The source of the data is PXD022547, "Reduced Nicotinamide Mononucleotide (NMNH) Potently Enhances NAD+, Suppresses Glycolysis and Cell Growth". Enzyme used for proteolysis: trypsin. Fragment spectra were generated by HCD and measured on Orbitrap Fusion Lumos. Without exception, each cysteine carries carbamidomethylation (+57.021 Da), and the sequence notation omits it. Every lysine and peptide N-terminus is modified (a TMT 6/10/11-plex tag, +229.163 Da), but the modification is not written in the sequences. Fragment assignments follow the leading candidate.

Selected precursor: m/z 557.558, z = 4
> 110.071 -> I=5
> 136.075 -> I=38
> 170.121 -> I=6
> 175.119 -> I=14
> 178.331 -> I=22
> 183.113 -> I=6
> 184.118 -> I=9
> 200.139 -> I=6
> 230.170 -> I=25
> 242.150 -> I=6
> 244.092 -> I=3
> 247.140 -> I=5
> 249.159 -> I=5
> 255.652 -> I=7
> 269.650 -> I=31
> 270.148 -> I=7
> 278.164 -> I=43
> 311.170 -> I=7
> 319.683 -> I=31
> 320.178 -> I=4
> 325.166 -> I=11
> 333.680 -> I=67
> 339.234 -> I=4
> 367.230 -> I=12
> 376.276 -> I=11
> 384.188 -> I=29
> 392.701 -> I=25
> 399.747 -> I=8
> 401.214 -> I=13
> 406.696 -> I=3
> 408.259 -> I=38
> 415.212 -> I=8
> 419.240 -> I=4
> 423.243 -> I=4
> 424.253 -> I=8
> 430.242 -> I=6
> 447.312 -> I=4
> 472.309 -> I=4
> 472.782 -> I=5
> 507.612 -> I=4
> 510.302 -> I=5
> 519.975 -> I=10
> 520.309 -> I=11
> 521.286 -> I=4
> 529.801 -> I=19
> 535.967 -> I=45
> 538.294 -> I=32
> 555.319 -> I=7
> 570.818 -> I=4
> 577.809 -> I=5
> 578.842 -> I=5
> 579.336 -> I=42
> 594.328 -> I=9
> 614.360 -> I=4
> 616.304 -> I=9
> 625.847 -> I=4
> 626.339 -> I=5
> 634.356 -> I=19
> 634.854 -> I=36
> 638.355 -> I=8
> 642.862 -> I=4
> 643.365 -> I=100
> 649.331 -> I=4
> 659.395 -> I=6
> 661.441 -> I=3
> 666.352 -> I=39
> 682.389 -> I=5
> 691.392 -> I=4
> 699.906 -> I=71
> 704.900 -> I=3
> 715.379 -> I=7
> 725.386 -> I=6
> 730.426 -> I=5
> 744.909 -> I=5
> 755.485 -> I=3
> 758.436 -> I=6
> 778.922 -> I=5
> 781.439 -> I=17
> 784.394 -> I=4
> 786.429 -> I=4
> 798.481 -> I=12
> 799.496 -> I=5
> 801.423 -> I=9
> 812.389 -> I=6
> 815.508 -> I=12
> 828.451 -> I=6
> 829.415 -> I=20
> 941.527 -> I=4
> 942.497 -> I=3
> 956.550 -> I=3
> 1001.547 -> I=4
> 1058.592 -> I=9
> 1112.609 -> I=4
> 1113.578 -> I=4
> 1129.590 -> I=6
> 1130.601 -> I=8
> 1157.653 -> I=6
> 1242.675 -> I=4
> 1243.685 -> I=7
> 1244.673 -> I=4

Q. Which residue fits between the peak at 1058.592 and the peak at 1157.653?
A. The gap amounts to 99.061; the matching residue is valine (V) at residue mass 99.068.

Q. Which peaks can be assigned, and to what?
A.
* 175.119 = y1 +R
* 815.508 = y4 +PWK
* 408.259 = y4^2
* 472.782 = y5^2 +E
* 1058.592 = y6 +N
* 529.801 = y6^2
* 1157.653 = y7 +V
* 579.336 = y7^2
* 643.365 = y8^2 +Q
* 699.906 = y9^2 +I
* 781.439 = y10^2 +Y
* 367.230 = b1 +H
* 184.118 = b1^2
* 424.253 = b2 +G
* 538.294 = b3 +N
* 269.650 = b3^2
* 666.352 = b4 +Q
* 333.680 = b4^2
* 829.415 = b5 +Y
* 415.212 = b5^2
* 942.497 = b6 +I
* 798.481 = y4-17
* 399.747 = y4-17^2
* 570.818 = y7-17^2
* 634.356 = y8-18^2
* 634.854 = y8-17^2
* 691.392 = y9-17^2
* 649.331 = b4-17
* 325.166 = b4-17^2
* 812.389 = b5-17
* 406.696 = b5-17^2
* 339.234 = a1
* 510.302 = a3
* 638.355 = a4
* 801.423 = a5
* 242.150 = IQ internal
* 244.092 = NE internal
* 110.071 = imm. H
* 136.075 = imm. Y
* 230.170 = whole tag

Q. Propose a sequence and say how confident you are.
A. HGNQYIQVNEPWKR (confident, 99%)

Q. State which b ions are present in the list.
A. b1, b2, b3, b4, b5 and b6.

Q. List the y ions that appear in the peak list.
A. y1, y4, y5, y6, y7, y8, y9 and y10.

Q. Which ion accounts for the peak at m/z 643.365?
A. The peak at m/z 643.365 is y8^2: the last 8 residues (QVNEPWKR), charge 2+.